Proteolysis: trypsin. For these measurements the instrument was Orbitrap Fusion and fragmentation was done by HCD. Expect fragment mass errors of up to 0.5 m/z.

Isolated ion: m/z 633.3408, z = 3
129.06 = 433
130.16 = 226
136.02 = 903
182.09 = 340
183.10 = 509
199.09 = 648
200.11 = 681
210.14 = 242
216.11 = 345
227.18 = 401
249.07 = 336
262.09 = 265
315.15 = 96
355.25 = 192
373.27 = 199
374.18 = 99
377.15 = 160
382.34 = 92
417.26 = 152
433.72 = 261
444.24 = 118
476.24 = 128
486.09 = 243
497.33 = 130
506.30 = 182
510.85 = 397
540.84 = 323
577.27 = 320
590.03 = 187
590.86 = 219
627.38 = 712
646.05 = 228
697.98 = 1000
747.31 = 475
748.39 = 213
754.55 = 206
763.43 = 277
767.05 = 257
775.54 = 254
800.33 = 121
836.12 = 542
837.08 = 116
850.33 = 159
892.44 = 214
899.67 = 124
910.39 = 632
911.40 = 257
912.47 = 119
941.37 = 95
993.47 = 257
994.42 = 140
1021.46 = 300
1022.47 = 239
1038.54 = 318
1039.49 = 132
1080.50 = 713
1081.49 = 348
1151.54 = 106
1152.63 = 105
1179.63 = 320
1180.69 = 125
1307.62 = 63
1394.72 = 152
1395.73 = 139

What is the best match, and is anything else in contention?
QVYISQVSTEKEFLAR
Posterior probability: 99%

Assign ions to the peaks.
506.30 y4; 763.43 y6 +KE; 382.34 y6^2; 892.44 y7 +E; 993.47 y8 +T; 497.33 y8^2; 1080.50 y9 +S; 540.84 y9^2; 1179.63 y10 +V; 1307.62 y11 +Q; 1394.72 y12 +S; 697.98 y12^2; 754.55 y13^2 +I; 836.12 y14^2 +Y; 210.14 b2-H2O; 373.27 b3-H2O; 800.33 b7-H2O; 444.24 b8-H2O^2; 200.11 a2; 476.24 a4; 627.38 precursor-H2O^3; 136.02 imm. Y; 994.42 y8 isotope; 1081.49 y9 isotope; 1180.69 y10 isotope; 1395.73 y12 isotope